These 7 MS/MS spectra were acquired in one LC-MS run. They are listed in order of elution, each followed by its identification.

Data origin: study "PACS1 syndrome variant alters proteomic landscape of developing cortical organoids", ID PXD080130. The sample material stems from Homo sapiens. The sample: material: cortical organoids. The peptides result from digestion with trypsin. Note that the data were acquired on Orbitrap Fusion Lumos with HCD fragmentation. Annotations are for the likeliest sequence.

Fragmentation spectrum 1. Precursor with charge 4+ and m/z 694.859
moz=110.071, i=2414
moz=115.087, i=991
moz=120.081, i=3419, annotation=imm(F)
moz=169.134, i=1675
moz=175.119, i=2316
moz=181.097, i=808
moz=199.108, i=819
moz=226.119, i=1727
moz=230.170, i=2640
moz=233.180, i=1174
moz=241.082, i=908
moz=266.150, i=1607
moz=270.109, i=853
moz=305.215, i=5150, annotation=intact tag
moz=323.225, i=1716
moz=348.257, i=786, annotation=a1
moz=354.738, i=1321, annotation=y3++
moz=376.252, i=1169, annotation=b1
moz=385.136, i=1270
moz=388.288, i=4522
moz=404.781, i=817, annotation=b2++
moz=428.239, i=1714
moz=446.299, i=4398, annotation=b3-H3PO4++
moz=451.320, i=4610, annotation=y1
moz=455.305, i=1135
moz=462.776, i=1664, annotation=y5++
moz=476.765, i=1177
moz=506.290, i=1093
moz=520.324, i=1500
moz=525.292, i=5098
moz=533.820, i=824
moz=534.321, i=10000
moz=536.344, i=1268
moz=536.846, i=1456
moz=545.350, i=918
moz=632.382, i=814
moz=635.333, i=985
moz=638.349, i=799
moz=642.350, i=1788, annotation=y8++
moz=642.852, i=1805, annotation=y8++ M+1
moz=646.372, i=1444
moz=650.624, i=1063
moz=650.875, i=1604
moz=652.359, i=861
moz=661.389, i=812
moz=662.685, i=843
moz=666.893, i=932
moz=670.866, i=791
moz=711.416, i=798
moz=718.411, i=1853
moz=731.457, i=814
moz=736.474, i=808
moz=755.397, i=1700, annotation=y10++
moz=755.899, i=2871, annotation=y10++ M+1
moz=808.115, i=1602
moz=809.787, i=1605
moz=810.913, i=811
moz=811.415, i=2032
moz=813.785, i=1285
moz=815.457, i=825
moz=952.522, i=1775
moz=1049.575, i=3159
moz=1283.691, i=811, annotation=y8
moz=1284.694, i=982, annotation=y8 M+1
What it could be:
#1 [TMTpro]-AK[TMTpro]T[Phospho]PT[Phospho]PEPFDSETRK[TMTpro]	99%
Modifications: a TMTpro tag on the N-terminus, a TMTpro tag on K2, phosphorylation on T3, phosphorylation on T5 and a TMTpro tag on K15; Elemental formula: C98[13C]21H195N23[15N]6O41P2; Cleavages seen: 7 of 14; Observed mass: 2775.407 Da

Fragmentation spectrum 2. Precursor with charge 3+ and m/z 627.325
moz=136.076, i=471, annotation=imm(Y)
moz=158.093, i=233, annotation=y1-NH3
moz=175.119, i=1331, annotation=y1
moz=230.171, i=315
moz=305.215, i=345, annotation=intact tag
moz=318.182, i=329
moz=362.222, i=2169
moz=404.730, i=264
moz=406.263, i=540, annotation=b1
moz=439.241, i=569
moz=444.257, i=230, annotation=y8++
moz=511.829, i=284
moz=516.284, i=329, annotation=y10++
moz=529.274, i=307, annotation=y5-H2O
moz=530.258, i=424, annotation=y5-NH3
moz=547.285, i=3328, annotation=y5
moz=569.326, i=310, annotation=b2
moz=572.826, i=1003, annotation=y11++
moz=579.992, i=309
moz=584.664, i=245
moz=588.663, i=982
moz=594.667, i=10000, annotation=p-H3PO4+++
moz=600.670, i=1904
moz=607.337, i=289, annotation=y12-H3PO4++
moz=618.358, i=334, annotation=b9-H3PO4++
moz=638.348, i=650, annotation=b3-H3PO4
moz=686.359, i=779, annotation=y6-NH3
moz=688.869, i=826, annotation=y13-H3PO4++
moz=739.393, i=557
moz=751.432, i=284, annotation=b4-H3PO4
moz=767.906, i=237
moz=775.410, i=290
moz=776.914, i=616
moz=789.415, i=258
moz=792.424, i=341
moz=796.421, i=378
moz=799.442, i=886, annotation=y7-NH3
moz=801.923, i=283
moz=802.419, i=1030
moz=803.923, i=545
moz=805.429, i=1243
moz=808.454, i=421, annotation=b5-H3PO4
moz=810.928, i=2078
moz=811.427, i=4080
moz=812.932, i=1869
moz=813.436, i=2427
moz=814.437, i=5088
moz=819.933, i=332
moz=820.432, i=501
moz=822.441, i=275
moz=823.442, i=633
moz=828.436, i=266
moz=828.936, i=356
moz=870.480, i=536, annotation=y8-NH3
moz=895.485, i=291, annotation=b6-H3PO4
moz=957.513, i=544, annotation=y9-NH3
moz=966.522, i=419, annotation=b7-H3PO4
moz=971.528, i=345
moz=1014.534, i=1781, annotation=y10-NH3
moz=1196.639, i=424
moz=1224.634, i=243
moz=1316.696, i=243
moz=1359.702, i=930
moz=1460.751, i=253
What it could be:
#1 [TMTpro]-TYS[Phospho]LGSALRPSTSR	99%
Modifications: a TMTpro tag on the N-terminus and phosphorylation on S3; Elemental formula: C71[13C]7H132N21[15N]2O28P; Cleavages seen: 7 of 13; Observed mass: 1878.953 Da

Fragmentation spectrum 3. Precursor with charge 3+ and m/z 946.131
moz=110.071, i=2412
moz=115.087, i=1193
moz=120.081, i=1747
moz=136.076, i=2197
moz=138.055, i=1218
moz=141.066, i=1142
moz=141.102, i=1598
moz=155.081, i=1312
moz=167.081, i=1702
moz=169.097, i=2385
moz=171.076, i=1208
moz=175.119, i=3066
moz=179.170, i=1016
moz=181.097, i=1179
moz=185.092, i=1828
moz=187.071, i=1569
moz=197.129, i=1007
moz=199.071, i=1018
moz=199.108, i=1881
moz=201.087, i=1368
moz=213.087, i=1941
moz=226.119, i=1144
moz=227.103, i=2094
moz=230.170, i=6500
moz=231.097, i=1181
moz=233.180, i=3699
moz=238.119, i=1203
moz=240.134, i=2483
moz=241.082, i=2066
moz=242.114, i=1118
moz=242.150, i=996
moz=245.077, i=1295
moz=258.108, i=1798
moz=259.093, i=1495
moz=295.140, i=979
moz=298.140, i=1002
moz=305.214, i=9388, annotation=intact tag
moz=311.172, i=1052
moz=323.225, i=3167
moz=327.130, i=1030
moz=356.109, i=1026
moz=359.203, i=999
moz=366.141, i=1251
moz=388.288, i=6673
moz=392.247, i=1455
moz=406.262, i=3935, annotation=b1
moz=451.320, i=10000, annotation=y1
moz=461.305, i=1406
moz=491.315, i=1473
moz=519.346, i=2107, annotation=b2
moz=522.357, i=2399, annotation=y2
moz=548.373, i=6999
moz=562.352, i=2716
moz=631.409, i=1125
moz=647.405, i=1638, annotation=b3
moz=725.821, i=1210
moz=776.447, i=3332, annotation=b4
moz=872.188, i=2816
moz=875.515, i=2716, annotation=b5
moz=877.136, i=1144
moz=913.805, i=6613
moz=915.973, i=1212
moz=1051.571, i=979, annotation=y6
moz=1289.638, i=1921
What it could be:
#1 [TMTpro]-TIQEVLEEQS[Phospho]EDEDREAK[TMTpro]	90%
Modifications: a TMTpro tag on the N-terminus, phosphorylation on S10 and a TMTpro tag on K18; Elemental formula: C103[13C]14H193N26[15N]4O48P; Cleavages seen: 8 of 17; Observed mass: 2835.371 Da

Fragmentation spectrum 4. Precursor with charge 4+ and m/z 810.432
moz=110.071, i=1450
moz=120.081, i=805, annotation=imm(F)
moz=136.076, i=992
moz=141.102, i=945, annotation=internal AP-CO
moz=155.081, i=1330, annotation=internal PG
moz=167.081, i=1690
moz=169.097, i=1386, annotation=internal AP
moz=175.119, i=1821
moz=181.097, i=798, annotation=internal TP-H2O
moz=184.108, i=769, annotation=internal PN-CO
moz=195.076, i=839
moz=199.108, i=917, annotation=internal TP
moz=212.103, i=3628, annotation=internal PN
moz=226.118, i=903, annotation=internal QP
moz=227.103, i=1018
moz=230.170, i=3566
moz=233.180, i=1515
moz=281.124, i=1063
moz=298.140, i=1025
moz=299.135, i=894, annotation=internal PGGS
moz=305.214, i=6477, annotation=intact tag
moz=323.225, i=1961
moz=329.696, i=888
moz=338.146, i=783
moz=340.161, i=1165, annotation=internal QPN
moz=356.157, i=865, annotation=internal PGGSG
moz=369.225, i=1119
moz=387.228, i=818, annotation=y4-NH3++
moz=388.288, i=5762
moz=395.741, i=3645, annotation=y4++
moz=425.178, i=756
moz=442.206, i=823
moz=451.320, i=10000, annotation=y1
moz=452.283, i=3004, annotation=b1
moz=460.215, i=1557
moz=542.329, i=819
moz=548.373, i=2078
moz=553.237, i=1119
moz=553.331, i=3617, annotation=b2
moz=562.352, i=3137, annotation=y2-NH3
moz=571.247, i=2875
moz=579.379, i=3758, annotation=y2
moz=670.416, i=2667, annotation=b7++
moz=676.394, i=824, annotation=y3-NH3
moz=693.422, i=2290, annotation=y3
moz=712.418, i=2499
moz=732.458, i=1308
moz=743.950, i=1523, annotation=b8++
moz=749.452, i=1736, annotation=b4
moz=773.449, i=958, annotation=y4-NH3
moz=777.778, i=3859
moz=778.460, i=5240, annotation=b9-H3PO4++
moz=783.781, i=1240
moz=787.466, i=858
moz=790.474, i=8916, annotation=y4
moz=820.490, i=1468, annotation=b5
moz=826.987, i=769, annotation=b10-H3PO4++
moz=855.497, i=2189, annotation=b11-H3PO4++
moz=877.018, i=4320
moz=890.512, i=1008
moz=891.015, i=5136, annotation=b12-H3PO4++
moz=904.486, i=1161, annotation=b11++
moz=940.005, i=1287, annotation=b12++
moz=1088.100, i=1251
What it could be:
#1 [TMTpro]-FTPVASK[TMTpro]FS[Phospho]PGAPGGSGSQPNQK[TMTpro]	99%
Modifications: a TMTpro tag on the N-terminus, a TMTpro tag on K7, phosphorylation on S9 and a TMTpro tag on K23; Elemental formula: C123[13C]21H228N31[15N]6O44P; Cleavages seen: 12 of 22; Observed mass: 3237.699 Da

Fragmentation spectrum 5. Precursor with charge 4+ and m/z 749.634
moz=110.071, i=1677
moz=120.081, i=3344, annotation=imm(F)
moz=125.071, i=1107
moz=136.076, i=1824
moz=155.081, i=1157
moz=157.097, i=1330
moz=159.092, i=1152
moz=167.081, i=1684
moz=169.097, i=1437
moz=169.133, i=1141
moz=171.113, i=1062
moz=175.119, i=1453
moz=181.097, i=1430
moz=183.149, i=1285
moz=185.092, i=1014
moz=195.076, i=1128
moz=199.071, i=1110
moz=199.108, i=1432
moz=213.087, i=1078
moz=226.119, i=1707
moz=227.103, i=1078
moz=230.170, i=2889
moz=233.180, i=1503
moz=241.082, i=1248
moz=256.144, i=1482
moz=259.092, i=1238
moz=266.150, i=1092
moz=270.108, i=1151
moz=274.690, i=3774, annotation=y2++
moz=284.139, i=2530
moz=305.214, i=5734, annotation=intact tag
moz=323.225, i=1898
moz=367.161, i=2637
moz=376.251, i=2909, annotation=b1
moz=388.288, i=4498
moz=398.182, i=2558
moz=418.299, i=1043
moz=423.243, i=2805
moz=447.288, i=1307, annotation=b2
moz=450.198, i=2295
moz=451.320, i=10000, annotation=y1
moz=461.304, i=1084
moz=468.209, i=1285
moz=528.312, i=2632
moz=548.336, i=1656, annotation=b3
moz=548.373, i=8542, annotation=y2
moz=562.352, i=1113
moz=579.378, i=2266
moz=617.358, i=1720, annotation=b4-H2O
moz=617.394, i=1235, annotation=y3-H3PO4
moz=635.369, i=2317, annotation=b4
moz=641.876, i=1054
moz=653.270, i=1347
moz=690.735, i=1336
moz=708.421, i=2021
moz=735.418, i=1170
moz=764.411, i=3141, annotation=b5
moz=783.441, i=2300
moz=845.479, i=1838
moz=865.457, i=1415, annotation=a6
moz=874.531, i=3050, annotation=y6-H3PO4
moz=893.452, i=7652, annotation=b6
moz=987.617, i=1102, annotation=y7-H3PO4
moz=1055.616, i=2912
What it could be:
#1 [TMTpro]-AATSEEPTGFSVDSNLLGSLS[Phospho]PK[TMTpro]	95%
#2 [TMTpro]-AATSEEPTGFSVDSNLLGS[Phospho]LSPK[TMTpro]	5%
Localization is not certain.
Modifications: a TMTpro tag on the N-terminus, phosphorylation on S21 and a TMTpro tag on K23; Elemental formula: C115[13C]14H210N27[15N]4O47P; Cleavages seen: 8 of 22; Observed mass: 2994.507 Da

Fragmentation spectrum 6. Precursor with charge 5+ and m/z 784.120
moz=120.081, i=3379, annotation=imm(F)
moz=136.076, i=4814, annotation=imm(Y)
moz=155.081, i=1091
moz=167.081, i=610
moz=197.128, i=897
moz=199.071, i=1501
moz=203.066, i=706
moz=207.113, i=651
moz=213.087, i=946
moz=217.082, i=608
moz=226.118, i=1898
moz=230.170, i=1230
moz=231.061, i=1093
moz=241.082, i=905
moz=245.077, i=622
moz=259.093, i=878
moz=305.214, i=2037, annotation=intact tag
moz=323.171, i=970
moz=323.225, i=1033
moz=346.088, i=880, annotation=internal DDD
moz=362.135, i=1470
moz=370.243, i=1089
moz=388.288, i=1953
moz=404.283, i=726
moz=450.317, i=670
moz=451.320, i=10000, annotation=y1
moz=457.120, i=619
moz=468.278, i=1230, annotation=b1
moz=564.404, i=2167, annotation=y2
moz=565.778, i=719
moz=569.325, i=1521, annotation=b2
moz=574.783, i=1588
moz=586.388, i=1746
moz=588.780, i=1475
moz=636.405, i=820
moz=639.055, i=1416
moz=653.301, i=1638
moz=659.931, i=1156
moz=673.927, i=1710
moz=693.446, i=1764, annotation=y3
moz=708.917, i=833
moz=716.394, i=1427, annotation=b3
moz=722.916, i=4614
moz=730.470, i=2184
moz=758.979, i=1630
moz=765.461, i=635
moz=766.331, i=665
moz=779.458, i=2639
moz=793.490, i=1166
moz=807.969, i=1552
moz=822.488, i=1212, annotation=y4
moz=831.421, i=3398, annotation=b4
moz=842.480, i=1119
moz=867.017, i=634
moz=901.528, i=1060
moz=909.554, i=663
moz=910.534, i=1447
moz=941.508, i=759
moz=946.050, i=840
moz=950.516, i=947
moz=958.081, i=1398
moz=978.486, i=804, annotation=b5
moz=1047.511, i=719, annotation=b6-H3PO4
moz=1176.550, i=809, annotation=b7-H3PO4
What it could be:
#1 [TMTpro]-YTFDFS[Phospho]EEEDDDADDDDDDNNDLEELK[TMTpro]	90%
Modifications: a TMTpro tag on the N-terminus, phosphorylation on S6 and a TMTpro tag on K27; Elemental formula: C148[13C]14H233N32[15N]4O74P; Cleavages seen: 9 of 26; Observed mass: 3915.564 Da

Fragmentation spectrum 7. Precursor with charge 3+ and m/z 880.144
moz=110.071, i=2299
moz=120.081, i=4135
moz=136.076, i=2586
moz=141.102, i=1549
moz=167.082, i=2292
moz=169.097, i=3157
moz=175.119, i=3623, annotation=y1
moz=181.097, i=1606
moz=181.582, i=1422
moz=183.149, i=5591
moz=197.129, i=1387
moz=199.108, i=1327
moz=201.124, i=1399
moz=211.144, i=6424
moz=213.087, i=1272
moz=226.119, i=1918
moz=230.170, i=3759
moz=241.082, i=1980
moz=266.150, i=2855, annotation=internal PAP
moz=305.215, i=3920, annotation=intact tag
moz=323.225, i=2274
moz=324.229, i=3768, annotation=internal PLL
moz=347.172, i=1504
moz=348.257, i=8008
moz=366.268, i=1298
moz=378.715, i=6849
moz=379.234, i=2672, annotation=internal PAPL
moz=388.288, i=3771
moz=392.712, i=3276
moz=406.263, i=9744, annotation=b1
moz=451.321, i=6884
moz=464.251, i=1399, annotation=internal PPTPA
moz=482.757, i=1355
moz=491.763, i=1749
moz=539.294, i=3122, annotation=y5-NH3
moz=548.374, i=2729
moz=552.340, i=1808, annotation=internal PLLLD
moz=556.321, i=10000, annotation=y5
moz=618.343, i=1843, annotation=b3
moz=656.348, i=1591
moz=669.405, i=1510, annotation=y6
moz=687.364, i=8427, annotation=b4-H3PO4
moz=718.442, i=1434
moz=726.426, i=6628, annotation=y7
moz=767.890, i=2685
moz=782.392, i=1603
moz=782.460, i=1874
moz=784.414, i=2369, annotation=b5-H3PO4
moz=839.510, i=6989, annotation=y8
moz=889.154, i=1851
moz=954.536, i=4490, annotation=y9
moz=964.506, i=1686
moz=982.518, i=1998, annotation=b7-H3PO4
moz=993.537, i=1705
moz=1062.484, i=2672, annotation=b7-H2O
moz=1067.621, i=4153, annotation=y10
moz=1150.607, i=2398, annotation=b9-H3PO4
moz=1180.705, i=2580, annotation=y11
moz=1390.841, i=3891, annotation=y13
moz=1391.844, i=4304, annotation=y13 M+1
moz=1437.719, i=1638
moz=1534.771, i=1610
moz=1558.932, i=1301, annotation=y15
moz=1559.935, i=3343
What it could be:
#1 [TMTpro]-TPDS[Phospho]PPTPAPLLLDLGIPVGQR	99%
Modifications: a TMTpro tag on the N-terminus and phosphorylation on S4; Elemental formula: C110[13C]7H194N27[15N]2O37P; Cleavages seen: 12 of 21; Observed mass: 2637.410 Da